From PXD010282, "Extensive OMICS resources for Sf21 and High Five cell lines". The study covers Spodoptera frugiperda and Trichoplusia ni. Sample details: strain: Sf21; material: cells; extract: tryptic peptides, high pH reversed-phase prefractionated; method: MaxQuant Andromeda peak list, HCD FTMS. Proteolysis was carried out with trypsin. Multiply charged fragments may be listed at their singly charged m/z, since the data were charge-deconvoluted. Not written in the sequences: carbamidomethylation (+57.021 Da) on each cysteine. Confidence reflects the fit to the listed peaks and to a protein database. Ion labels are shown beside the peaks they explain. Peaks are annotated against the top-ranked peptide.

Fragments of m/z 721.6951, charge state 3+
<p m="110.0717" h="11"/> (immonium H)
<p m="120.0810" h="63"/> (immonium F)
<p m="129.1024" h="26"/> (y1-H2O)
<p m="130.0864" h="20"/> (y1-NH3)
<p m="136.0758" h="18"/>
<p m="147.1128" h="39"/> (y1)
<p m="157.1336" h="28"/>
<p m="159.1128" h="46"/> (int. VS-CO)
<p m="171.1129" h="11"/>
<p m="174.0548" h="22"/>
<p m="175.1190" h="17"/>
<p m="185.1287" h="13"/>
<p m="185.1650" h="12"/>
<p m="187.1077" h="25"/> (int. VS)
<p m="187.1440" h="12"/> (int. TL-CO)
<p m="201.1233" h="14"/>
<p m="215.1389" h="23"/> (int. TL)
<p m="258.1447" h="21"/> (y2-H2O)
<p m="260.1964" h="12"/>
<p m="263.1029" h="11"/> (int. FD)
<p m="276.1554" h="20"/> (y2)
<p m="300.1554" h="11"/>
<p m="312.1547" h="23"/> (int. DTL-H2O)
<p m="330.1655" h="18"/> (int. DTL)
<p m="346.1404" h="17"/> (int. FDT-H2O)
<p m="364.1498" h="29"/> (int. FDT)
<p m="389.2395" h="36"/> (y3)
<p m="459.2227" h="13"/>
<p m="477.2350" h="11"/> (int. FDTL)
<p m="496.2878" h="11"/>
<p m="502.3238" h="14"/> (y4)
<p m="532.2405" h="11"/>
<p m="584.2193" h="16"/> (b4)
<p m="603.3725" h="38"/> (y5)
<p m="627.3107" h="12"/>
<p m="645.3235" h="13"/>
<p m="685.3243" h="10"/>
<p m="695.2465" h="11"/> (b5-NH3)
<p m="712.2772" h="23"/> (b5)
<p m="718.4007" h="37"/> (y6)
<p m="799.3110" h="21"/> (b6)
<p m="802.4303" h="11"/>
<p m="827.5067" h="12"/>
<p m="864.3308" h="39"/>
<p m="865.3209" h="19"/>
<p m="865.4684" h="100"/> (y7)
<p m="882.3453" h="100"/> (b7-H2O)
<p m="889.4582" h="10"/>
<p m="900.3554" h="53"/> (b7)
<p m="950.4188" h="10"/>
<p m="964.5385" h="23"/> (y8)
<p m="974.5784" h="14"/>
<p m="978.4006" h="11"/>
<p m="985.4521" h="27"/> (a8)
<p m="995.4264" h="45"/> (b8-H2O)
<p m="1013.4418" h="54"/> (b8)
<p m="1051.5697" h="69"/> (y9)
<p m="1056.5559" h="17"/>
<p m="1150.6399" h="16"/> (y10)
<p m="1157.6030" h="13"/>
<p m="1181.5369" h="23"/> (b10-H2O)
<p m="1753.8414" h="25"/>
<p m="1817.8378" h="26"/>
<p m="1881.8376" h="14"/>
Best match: W[Dioxidation]NNHQSTLVSVFDTLLEK [0.85] / something else [0.15]
PTMs: dioxidation on W1; Calculated mass: 2162.0644 Da; Precursor mass error: -0.4 ppm; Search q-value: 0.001; Observed mass: 2162.063 Da